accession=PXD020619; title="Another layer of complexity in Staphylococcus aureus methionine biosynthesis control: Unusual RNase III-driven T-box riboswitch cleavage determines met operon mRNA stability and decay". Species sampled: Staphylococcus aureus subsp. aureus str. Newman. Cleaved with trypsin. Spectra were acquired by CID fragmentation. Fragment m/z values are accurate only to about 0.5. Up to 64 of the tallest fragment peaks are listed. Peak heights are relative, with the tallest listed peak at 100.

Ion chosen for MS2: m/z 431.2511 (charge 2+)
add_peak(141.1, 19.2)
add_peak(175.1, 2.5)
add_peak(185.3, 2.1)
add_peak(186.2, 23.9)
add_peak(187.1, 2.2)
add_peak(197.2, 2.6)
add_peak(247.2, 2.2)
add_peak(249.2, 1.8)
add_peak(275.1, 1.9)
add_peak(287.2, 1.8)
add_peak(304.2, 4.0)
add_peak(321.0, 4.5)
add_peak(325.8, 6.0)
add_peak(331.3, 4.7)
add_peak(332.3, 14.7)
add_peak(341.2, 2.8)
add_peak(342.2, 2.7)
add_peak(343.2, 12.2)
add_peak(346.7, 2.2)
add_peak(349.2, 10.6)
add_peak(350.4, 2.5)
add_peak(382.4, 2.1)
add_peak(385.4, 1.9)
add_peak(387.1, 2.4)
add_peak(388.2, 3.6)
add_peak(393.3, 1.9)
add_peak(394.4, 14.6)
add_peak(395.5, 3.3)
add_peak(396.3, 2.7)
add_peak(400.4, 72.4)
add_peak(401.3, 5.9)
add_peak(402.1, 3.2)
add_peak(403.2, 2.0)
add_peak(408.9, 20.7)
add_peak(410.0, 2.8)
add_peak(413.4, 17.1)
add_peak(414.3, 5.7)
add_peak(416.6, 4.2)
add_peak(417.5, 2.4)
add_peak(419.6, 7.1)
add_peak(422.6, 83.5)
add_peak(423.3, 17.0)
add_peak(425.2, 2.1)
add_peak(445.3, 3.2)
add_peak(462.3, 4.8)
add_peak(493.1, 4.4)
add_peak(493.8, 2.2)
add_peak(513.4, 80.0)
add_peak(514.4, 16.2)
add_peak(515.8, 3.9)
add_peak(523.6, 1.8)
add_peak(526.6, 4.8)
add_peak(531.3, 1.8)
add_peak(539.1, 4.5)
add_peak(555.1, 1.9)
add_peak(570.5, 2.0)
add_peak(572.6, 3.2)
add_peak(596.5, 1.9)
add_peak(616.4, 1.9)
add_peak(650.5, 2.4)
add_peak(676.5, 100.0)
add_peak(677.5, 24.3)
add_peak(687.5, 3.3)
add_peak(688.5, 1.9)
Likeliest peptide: [+57.0215]-KYLGPAR (likely); else K[+57.0215]YLGPAR (long shot)
The site of the modification is ambiguous.
Species: Staphylococcus aureus
Neutral mass: 860.488 Da
Marked peaks (first sequence):
add_peak(141.1, 19.2) [?]
add_peak(175.1, 2.5) [y1]
add_peak(185.3, 2.1) [?]
add_peak(186.2, 23.9) [b1]
add_peak(187.1, 2.2) [?]
add_peak(197.2, 2.6) [?]
add_peak(247.2, 2.2) [?]
add_peak(249.2, 1.8) [?]
add_peak(275.1, 1.9) [?]
add_peak(287.2, 1.8) [?]
add_peak(304.2, 4.0) [?]
add_peak(321.0, 4.5) [?]
add_peak(325.8, 6.0) [?]
add_peak(331.3, 4.7) [b2-H2O]
add_peak(332.3, 14.7) [b2-NH3]
add_peak(341.2, 2.8) [?]
add_peak(342.2, 2.7) [?]
add_peak(343.2, 12.2) [y3]
add_peak(346.7, 2.2) [?]
add_peak(349.2, 10.6) [b2]
add_peak(350.4, 2.5) [b2+i]
add_peak(382.4, 2.1) [?]
add_peak(385.4, 1.9) [?]
add_peak(387.1, 2.4) [?]
add_peak(388.2, 3.6) [?]
add_peak(393.3, 1.9) [?]
add_peak(394.4, 14.6) [?]
add_peak(395.5, 3.3) [?]
add_peak(396.3, 2.7) [?]
add_peak(400.4, 72.4) [y4]
add_peak(401.3, 5.9) [y4+i]
add_peak(402.1, 3.2) [?]
add_peak(403.2, 2.0) [?]
add_peak(408.9, 20.7) [?]
add_peak(410.0, 2.8) [?]
add_peak(413.4, 17.1) [?]
add_peak(414.3, 5.7) [?]
add_peak(416.6, 4.2) [?]
add_peak(417.5, 2.4) [?]
add_peak(419.6, 7.1) [?]
add_peak(422.6, 83.5) [p-H2O(2+)]
add_peak(423.3, 17.0) [?]
add_peak(425.2, 2.1) [?]
add_peak(445.3, 3.2) [b3-NH3]
add_peak(462.3, 4.8) [b3]
add_peak(493.1, 4.4) [?]
add_peak(493.8, 2.2) [?]
add_peak(513.4, 80.0) [y5]
add_peak(514.4, 16.2) [y5+i]
add_peak(515.8, 3.9) [?]
add_peak(523.6, 1.8) [?]
add_peak(526.6, 4.8) [?]
add_peak(531.3, 1.8) [?]
add_peak(539.1, 4.5) [?]
add_peak(555.1, 1.9) [?]
add_peak(570.5, 2.0) [?]
add_peak(572.6, 3.2) [?]
add_peak(596.5, 1.9) [?]
add_peak(616.4, 1.9) [?]
add_peak(650.5, 2.4) [?]
add_peak(676.5, 100.0) [y6]
add_peak(677.5, 24.3) [y6+i]
add_peak(687.5, 3.3) [b6]
add_peak(688.5, 1.9) [b6+i]